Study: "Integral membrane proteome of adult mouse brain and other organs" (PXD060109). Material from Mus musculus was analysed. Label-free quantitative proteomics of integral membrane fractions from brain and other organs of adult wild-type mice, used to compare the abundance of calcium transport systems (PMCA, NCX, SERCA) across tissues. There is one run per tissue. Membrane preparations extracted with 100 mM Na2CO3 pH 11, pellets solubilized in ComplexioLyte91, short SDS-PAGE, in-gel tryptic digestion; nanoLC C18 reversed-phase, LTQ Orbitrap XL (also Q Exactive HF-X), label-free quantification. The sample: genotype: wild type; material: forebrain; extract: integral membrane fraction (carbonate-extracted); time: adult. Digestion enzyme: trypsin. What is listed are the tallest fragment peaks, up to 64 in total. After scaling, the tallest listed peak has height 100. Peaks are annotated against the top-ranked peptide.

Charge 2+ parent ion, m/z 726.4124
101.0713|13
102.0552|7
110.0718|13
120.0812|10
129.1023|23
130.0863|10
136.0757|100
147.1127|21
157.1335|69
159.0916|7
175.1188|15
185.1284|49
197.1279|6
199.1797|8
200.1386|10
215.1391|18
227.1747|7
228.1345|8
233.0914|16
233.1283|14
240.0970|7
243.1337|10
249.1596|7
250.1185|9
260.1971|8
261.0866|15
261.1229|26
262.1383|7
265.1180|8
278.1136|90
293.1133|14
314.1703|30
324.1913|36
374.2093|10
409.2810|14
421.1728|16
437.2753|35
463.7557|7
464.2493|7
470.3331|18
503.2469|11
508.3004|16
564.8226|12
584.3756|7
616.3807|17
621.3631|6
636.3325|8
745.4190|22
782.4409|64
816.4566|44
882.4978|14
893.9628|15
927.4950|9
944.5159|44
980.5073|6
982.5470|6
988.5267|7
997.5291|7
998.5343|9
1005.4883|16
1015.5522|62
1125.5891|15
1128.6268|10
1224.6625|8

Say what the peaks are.
101.07 imm(Q), 102.06 imm(E), 175.12 y1, 324.19 b3, 409.28 a4, 437.28 b4, 463.76 y8-H2O++, 464.25 y8-NH3++, 564.82 y10++, 616.38 y5, 621.36 y11++, 745.42 y6, 816.46 y7, 927.50 y8-NH3, 944.52 y8, 998.53 y9-NH3, 1015.55 y9, 1128.63 y10

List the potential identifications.
[Gln->pyro-Glu]-QVLLAQAEAEKIR [99%]

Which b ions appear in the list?
b3 and b4.